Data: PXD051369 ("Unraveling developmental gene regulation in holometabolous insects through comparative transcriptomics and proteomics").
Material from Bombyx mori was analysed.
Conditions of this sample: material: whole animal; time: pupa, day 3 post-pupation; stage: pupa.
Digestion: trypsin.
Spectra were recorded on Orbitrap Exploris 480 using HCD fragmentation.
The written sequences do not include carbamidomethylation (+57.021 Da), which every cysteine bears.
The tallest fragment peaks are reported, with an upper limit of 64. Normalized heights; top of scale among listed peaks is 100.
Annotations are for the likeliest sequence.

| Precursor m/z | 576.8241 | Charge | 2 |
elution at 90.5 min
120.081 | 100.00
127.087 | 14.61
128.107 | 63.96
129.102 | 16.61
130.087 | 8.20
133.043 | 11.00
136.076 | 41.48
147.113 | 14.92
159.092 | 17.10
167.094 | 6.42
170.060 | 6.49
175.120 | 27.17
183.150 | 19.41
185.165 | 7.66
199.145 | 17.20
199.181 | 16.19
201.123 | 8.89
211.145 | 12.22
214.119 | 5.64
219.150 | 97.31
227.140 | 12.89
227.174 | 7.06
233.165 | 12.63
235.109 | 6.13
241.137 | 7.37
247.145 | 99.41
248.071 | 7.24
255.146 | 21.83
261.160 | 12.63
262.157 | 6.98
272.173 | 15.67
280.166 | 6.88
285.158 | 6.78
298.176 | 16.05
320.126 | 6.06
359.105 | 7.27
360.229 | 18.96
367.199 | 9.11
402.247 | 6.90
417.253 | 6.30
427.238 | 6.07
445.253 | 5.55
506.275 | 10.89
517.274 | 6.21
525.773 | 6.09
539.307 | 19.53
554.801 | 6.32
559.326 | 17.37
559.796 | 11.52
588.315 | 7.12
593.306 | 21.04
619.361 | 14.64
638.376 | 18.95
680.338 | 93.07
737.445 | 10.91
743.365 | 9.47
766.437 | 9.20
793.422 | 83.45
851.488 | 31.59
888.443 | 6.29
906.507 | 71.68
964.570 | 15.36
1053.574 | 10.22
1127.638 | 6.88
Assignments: y1 175.120, y2 272.173, y4 506.275, y5 593.306, y6 680.338, y7 793.422, y8 906.507, y9 1053.574, b2 247.145, b3 360.229, y2-NH3 255.146, a2 219.150, internal LS 201.123, internal FL-CO 233.165, internal YA 235.109, internal FL 261.160, imm F 120.081, imm Y 136.076
Peptide call: VFLLSSYAPR - near certain
Mods: none | Formula: C55H85N13O14 | Theoretical neutral mass: 1151.6339 Da | Share of listed intensity explained: 58% | Protein: Nucleolar protein 10 (A0A8R2QS21) | Residues: 863-872 | Organism: Bombyx mori